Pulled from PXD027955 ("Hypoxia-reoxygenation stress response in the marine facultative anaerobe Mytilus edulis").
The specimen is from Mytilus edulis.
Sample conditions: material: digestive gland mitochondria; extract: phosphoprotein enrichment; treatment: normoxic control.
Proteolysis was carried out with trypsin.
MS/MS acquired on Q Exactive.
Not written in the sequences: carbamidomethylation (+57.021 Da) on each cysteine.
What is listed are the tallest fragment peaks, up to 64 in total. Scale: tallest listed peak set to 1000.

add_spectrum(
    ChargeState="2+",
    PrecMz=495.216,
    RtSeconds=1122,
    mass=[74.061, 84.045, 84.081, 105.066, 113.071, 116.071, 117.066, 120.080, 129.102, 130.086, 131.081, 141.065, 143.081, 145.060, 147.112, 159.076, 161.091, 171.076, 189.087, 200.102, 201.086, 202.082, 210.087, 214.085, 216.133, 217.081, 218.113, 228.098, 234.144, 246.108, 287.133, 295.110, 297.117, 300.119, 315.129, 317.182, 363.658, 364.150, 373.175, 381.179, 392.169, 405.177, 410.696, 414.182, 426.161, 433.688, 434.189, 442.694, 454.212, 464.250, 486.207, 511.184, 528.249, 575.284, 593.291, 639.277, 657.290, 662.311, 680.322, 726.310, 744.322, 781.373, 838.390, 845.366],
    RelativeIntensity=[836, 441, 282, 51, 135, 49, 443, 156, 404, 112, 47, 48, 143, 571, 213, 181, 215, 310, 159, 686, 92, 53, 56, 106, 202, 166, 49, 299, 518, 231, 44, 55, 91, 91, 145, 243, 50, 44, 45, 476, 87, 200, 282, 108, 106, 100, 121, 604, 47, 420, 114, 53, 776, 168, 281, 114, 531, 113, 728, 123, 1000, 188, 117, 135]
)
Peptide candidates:
#1 SGTSEFM[Oxidation]SK, probability 99%
Backbone bonds with an ion: 7 of 8
Source protein: HSP90B (MEDL_30204, A0A8S3S5L7)
Residues: 171-179
Residues the ladder does not order: S1-G2
Interpreted peaks:
ion	m/z
y1	147.112
y2	234.144
y3	381.179
y4	528.249
y5	657.290
y6	744.322
y7	845.366
b2	145.060
b3	246.108
y1-H2O	129.102
y1-NH3	130.086
y2-H2O	216.133
y3-CH4SO	317.182
y3-NH3	364.150
y4-CH4SO	464.250
y5-CH4SO	593.291
y5-H2O	639.277
y6-CH4SO	680.322
y6-H2O	726.310
y6-H2O²⁺	363.658
y7-CH4SO	781.373
y7-H2O²⁺	414.182
y8-CH4SO	838.390
y8-H2O²⁺	442.694
b3-H2O	228.098
b4-H2O	315.129
a2	117.066
a3	218.113
p-H2O²⁺	486.207
internal GT-CO	131.081
internal GT-H2O	141.065
internal GT	159.076
internal TS-CO	161.091
internal TS-H2O	171.076
internal TS	189.087
internal SE	217.081
internal FM[Oxidation]	295.110
internal SEFM[Oxidation]	511.184
imm(T)	74.061
imm(E-H2O)	84.045
imm(K-NH3)	84.081
imm(F)	120.080